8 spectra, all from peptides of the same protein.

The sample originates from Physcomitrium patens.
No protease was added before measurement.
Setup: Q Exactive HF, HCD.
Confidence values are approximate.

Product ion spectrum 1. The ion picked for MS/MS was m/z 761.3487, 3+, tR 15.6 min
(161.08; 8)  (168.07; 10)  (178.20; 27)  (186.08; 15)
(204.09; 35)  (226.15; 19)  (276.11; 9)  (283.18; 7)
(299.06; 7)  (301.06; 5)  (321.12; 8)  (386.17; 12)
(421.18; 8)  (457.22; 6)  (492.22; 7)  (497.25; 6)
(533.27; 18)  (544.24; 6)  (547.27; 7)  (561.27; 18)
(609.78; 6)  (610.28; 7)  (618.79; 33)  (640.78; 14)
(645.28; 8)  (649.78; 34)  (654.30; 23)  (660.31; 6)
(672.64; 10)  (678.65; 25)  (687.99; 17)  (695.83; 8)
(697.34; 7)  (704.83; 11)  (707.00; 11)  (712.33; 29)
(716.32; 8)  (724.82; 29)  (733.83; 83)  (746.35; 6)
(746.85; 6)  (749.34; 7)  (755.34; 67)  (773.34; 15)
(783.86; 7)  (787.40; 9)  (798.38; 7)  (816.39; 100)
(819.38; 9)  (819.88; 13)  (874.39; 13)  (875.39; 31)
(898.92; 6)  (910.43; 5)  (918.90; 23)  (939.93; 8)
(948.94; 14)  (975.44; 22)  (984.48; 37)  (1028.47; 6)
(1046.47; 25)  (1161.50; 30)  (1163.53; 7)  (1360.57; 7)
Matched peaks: 816.39 (b8+) | 733.83 (y15++) | 755.34 (b15++) | 984.48 (b10+) | 649.78 (y13++) | 618.79 (b12++) | 875.39 (y18++) | 1161.50 (y12+) | 724.82 (y15-H2O++) | 1046.47 (y11+) | 654.30 (b13++) | 918.90 (y19++) | 975.44 (y10+) | 226.15 (internal PK) | 561.27 (b11++) | 533.27 (b5+) | 687.99 (y21+++) | 773.34 (y8+) | 948.94 (b20++) | 640.78 (y13-H2O++) | 874.39 (y9+) | 819.88 (b17++ iso1) | 386.17 (y3+) | 704.83 (b14++) | 707.00 (y22+++) | 819.38 (b17++) | 939.93 (b20-H2O++) | 421.18 (internal DPAH) | 716.32 (y7+) | 645.28 (y6+) | 695.83 (b14-H2O++) | 783.86 (b16++) | 492.22 (internal PAHDA) | 283.18 (internal GPK) | 798.38 (b8-H2O+) | 610.28 (b12-H2O++ iso1) | 746.85 (b15-NH3++) | 746.35 (b15-H2O++) | 457.22 (b9++) | 544.24 (y5+) | 1028.47 (y11-H2O+) | 609.78 (b12-H2O++)
Top hit: YGPKSPADPAHDATTGATGTHTE
Conf.: very strong

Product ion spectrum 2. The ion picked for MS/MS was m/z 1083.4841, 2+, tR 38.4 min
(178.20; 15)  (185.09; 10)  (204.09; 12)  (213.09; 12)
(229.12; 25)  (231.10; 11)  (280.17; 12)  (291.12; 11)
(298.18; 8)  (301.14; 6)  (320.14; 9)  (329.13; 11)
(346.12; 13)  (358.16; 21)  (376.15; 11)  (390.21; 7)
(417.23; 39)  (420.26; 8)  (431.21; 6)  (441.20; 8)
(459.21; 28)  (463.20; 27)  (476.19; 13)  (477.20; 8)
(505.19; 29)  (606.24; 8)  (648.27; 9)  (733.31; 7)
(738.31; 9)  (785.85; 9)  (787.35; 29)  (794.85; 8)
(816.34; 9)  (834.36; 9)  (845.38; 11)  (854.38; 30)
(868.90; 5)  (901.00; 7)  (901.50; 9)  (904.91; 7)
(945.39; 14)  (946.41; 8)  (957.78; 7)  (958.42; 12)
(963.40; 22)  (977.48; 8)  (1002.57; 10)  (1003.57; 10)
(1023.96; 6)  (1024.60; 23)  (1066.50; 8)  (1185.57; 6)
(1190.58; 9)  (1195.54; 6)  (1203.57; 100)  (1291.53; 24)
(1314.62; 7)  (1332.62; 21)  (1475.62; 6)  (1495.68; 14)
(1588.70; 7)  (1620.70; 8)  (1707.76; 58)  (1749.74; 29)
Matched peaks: 1203.57 (y11+) | 1707.76 (y15+) | 417.23 (y4+) | 854.38 (y15++) | 505.19 (internal PDYE) | 1749.74 (b15+) | 459.21 (b4+) | 229.12 (b2+) | 963.40 (b8+) | 358.16 (b3+) | 1332.62 (y12+) | 945.39 (b8-H2O+) | 1495.68 (y13+) | 346.12 (internal DET) | 280.17 (internal PSI-H2O) | 213.09 (internal PD) | 376.15 (internal PDY) | 845.38 (y15-H2O++) | 231.10 (internal ET) | 185.09 (internal PS) | 816.34 (b7-H2O+) | 834.36 (b7+) | 477.20 (internal TPDY) | 298.18 (internal PSI) | 977.48 (y9+) | 1620.70 (b14+) | 441.20 (b4-H2O+) | 904.91 (y16++) | 1314.62 (y12-H2O+) | 1185.57 (y11-H2O+) | 1023.96 (b18++) | 431.21 (a4+)
Top hit: LDETPDYEPESKTDEPSIT
Conf.: very strong

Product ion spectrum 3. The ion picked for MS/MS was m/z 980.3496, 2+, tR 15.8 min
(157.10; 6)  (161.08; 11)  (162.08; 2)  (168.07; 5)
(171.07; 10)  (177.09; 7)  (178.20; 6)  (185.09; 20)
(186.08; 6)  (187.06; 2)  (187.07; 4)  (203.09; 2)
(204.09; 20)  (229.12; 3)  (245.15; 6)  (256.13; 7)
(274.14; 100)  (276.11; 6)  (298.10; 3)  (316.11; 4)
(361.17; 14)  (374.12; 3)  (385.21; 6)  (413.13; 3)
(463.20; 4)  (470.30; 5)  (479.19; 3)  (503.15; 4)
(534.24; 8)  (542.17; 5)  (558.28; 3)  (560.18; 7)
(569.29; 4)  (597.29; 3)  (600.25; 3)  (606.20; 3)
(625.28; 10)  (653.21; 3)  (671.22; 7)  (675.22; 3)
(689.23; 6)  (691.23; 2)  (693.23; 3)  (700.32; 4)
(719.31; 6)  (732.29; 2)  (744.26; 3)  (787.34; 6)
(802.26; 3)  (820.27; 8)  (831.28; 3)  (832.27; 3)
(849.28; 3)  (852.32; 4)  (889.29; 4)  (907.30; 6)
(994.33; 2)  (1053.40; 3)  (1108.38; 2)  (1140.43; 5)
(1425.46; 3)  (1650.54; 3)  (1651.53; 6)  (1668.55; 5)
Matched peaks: 274.14 (y3+) | 185.09 (internal SP) | 361.17 (y4+) | 820.27 (b7+) | 671.22 (b6-H2O+) | 177.09 (y2+) | 560.18 (b5+) | 256.13 (y3-H2O+) | 689.23 (b6+) | 157.10 (internal SP-CO) | 907.30 (b8+) | 542.17 (b5-H2O+) | 1668.55 (b16-H2O+) | 1140.43 (y12+) | 187.07 (internal EG) | 316.11 (internal EGE) | 852.32 (y9+) | 889.29 (b8-H2O+) | 802.26 (b7-H2O+) | 413.13 (b4-H2O+) | 1425.46 (b13+) | 1053.40 (y11+) | 374.12 (b3+) | 298.10 (internal EGE-H2O) | 994.33 (b9+) | 1108.38 (b10+)
Top hit: EDEGEEMSSNSDDSSSPSA
Conf.: very strong

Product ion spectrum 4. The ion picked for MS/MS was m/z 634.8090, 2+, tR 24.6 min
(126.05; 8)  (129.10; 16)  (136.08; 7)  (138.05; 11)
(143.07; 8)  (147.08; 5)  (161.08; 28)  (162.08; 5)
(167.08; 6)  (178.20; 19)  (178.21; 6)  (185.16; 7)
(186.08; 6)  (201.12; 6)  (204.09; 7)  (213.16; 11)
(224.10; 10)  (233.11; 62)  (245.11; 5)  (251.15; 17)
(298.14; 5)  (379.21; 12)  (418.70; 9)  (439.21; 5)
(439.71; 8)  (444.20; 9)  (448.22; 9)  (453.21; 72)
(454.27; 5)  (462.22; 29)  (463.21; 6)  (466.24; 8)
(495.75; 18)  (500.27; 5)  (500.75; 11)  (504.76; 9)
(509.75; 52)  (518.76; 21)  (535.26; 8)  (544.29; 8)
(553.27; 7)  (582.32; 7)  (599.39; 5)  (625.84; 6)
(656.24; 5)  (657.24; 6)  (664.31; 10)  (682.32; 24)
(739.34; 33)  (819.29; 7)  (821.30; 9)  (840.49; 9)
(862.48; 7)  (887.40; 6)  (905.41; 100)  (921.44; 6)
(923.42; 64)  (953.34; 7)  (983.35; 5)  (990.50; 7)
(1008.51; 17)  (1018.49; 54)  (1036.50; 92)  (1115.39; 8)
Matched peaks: 905.41 (b9-H2O+) | 1036.50 (b10+) | 453.21 (b9-H2O++) | 923.42 (b9+) | 233.11 (y2+) | 1018.49 (b10-H2O+) | 509.75 (b10-H2O++) | 739.34 (b7+) | 462.22 (b9++) | 682.32 (b6+) | 518.76 (b10++) | 1008.51 (a10+) | 251.15 (b2+) | 379.21 (b3+) | 213.16 (internal LV) | 664.31 (b6-H2O+) | 418.70 (b8++) | 466.24 (b4+) | 535.26 (b5-H2O+) | 185.16 (internal LV-CO) | 553.27 (b5+) | 201.12 (internal SL)
Top hit: LHQSSEGPSLVD
Conf.: very strong

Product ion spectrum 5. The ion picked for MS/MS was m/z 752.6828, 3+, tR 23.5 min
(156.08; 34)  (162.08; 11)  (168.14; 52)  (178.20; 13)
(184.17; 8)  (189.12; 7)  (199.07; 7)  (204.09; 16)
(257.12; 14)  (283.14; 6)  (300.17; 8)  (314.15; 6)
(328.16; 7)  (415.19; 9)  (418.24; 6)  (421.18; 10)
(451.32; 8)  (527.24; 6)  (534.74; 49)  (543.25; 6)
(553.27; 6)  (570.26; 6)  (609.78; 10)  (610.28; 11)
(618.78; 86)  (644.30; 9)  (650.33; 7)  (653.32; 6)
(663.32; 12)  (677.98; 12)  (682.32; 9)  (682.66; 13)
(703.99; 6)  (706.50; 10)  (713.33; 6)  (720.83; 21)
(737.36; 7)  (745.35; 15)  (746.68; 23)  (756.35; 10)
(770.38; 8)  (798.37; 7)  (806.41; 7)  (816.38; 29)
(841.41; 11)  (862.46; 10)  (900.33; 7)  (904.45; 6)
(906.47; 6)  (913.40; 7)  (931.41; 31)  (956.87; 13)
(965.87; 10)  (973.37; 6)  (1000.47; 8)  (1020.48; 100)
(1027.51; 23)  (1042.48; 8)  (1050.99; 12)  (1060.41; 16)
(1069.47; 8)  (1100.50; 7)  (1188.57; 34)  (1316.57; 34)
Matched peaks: 1020.48 (b10+) | 618.78 (y13++) | 534.74 (y11++) | 156.08 (y1+) | 1188.57 (b12+) | 931.41 (y10+) | 816.38 (y9+) | 746.68 (p-H2O+++) | 720.83 (b14++) | 745.35 (y8+) | 257.12 (y2+) | 663.32 (b13++) | 1050.99 (b22++) | 610.28 (y13-H2O++ iso1) | 756.35 (b15++) | 609.78 (y13-H2O++) | 421.18 (internal DPAH) | 644.30 (y7+) | 415.19 (y4+) | 1000.47 (b21++) | 913.40 (y10-H2O+) | 737.36 (b7+) | 798.37 (y9-H2O+) | 1100.50 (b11-NH3+) | 650.33 (b6+) | 314.15 (y3+) | 543.25 (y6+) | 570.26 (y12++)
Top hit: FGYGPKSPADPAHDATTGATGTH
Conf.: very strong

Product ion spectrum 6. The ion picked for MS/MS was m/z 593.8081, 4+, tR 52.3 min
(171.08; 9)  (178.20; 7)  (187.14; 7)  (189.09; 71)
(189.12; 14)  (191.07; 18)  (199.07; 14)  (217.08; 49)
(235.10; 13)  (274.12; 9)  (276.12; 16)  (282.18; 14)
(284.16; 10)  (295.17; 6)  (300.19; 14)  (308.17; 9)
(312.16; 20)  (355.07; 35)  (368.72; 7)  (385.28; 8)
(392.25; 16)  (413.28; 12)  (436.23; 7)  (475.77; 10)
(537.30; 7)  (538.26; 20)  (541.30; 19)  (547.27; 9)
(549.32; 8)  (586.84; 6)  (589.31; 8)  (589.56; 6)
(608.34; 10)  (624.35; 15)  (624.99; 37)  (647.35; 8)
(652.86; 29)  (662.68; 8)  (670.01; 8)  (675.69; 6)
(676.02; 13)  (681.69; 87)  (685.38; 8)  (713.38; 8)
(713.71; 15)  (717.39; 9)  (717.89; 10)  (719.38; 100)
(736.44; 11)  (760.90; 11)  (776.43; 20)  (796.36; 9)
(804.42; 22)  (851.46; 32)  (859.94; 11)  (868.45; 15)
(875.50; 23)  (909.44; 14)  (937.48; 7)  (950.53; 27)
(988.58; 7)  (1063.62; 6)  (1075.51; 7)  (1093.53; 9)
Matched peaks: 719.38 (y21+++) | 681.69 (y20+++) | 189.09 (a2+) | 217.08 (b2+) | 624.99 (y18+++) | 851.46 (y8+) | 652.86 (y13++) | 950.53 (y9+) | 804.42 (y16++) | 312.16 (b3-H2O+) | 624.35 (y12++) | 868.45 (y17++) | 300.19 (internal SLV) | 189.12 (y2+) | 282.18 (internal SLV-H2O) | 199.07 (b2-H2O+) | 859.94 (y17-NH3++) | 760.90 (y15++) | 736.44 (y7+) | 475.77 (y9++) | 717.89 (y14++ iso1) | 608.34 (y6+) | 308.17 (internal GLH) | 717.39 (y14++) | 589.31 (p-H2O++++) | 662.68 (y19+++) | 537.30 (y5+) | 368.72 (y7++) | 436.23 (internal GLHQ) | 589.56 (p-NH3++++) | 1063.62 (y10+)
Top hit: DTLGLHQSSEGPSLVDKAKGYLG
Conf.: very strong

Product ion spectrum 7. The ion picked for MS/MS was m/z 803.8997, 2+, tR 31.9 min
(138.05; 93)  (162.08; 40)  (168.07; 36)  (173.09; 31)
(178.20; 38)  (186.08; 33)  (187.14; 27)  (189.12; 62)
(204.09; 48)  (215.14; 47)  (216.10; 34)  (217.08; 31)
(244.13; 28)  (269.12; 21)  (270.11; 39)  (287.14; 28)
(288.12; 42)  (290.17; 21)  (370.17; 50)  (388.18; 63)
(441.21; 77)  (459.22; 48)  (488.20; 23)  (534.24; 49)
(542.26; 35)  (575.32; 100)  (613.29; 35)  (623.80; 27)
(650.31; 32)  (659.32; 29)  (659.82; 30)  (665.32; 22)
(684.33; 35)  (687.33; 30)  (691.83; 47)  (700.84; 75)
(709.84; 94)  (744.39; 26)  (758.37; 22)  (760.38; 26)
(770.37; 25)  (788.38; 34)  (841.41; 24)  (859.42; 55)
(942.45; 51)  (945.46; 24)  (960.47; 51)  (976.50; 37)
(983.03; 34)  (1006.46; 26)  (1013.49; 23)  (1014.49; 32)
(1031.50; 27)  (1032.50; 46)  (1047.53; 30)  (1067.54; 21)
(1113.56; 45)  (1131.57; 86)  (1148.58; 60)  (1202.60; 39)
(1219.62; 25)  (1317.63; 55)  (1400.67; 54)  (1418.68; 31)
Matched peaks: 709.84 (b15++) | 1131.57 (b12+) | 441.21 (b5-H2O+) | 700.84 (b15-H2O++) | 388.18 (b4+) | 189.12 (y2+) | 1148.58 (y12+) | 1317.63 (b14+) | 1400.67 (b15-H2O+) | 370.17 (b4-H2O+) | 459.22 (b5+) | 215.14 (internal TL) | 1032.50 (b11+) | 1113.56 (b12-H2O+) | 288.12 (internal ADT) | 270.11 (b3-NH3+) | 1202.60 (b13+) | 976.50 (y10+) | 613.29 (b7-H2O+) | 684.33 (b8-H2O+) | 542.26 (b6-H2O+) | 216.10 (internal TN) | 650.31 (b14-H2O++) | 1014.49 (b11-H2O+) | 217.08 (internal DT) | 1418.68 (b15+) | 173.09 (b2+) | 659.82 (b14++ iso1) | 1047.53 (y11+) | 659.32 (b14++) | 287.14 (b3+) | 244.13 (internal KD) | 187.14 (internal TL-CO) | 1219.62 (y13+) | 945.46 (b10+) | 269.12 (b3-H2O+) | 290.17 (y3+)
Top hit: ATNTATAAKDSVADTLG
Conf.: very strong

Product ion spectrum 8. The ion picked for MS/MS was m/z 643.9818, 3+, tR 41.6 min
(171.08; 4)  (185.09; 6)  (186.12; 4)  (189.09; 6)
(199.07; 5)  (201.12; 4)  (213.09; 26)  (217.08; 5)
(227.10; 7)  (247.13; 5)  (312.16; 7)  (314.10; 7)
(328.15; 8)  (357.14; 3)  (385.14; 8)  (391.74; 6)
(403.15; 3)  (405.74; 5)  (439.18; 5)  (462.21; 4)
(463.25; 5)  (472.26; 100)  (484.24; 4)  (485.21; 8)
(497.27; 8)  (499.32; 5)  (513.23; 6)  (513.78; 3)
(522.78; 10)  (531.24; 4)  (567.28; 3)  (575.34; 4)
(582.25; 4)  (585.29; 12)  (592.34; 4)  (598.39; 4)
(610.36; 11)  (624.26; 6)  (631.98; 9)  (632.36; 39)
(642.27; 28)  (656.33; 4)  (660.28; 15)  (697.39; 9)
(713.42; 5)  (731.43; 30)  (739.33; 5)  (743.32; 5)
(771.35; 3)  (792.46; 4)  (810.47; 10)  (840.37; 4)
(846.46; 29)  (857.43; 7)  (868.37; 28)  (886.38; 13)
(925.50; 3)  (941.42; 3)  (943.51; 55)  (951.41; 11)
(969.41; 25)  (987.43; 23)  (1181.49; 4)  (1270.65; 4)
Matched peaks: 472.26 (y9++) | 943.51 (y9+) | 632.36 (y6+) | 731.43 (y7+) | 846.46 (y8+) | 642.27 (b6-H2O+) | 868.37 (b8-H2O+) | 213.09 (internal PD) | 969.41 (b9-H2O+) | 987.43 (b9+) | 660.28 (b6+) | 886.38 (b8+) | 610.36 (internal PDVGKL) | 522.78 (y10++) | 485.21 (b9-H2O++) | 328.15 (internal PET) | 497.27 (internal PDVGK) | 385.14 (b4-H2O+) | 314.10 (b3-H2O+) | 312.16 (internal PDV) | 857.43 (y16++) | 227.10 (internal EP) | 185.09 (internal PD-CO) | 513.23 (b5-H2O+) | 189.09 (a2+) | 247.13 (y2+) | 713.42 (y7-H2O+) | 463.25 (y9-H2O++) | 739.33 (b7-H2O+) | 199.07 (b2-H2O+) | 217.08 (b2+) | 1181.49 (b11-H2O+) | 531.24 (b5+) | 484.24 (internal KEPE) | 575.34 (y5+) | 186.12 (internal GK) | 201.12 (internal LS) | 1270.65 (y12+) | 925.50 (y9-H2O+) | 403.15 (b4+) | 513.78 (y10-H2O++)
Top hit: ESDAKEPETPDVGKLSLD
Conf.: very strong

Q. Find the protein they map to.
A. Uncharacterized protein (LOC112275912, A0A2K1IJ93).

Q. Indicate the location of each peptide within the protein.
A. EDEGEEMSSNSDDSSSPSA (79-97), ESDAKEPETPDVGKLSLD (130-147), LDETPDYEPESKTDEPSIT (146-164), ATNTATAAKDSVADTLG (296-312), DTLGLHQSSEGPSLVDKAKGYLG (309-331), LHQSSEGPSLVD (313-324), FGYGPKSPADPAHDATTGATGTH (490-512), YGPKSPADPAHDATTGATGTHTE (492-514).

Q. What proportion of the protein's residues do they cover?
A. 22% (115 of 516 residues).